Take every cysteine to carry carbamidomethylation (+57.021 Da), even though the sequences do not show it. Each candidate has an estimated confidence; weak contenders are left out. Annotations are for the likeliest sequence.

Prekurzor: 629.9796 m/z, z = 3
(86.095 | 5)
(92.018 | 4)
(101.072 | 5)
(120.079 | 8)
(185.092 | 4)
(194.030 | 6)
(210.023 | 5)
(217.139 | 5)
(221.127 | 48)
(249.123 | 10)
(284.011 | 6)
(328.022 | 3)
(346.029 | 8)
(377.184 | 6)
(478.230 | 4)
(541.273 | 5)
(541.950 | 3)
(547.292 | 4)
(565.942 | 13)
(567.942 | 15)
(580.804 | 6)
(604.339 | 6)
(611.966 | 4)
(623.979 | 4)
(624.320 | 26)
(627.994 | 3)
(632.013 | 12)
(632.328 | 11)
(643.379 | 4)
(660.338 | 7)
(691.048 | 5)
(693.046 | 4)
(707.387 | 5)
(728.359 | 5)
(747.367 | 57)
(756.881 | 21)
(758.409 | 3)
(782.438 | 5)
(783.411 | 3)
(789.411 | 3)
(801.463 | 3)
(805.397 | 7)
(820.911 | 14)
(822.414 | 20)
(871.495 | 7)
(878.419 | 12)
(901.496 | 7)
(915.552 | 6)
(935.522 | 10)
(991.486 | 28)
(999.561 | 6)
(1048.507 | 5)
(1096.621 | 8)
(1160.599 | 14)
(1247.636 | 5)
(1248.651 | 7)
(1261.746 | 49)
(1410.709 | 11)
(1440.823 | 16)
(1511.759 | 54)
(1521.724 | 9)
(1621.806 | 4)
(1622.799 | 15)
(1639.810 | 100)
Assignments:
mz,ion
86.095,Imm-L/I
101.072,Imm-Q
120.079,Imm-F
185.092,int. SP
221.127,a2
249.123,b2
377.184,b3
478.230,b4
580.804,y10 2+
623.979,prec-H2O 3+
624.320,y11 2+
707.387,y6
747.367,y13-H2O 2+
805.397,y7-NH3
822.414,y7
871.495,y8-CH4SO
999.561,y9-CH4SO
1048.507,b9-H2O
1160.599,y10
1247.636,y11
1410.709,y12
1511.759,y13
1521.724,b14-CH4SO
1621.806,y14-H2O
1622.799,y14-NH3
1639.810,y14
Peptide matches:
1. TFQTYSPQIDSM[Oxidation]AVKR [90%]
Chemical formula: C82H130N22O27S
Precursor error: -1.4 ppm
Explained intensity: 57%
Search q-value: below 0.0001
Organism: Pseudomonas fluorescens
Measured neutral mass: 1886.917 Da
Order not fixed by the main ion series: T1-F2, P7-I9, S11-R16

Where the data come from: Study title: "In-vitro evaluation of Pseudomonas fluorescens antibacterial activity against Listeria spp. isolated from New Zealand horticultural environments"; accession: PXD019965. Organism of origin: Pseudomonas fluorescens. Conditions of this sample: material: cells; medium: BHI broth; time: 24 h growth; extract: whole-cell lysate, tryptic digest. The proteins underwent trypsin digestion. Instrument for these spectra: TripleTOF 6600.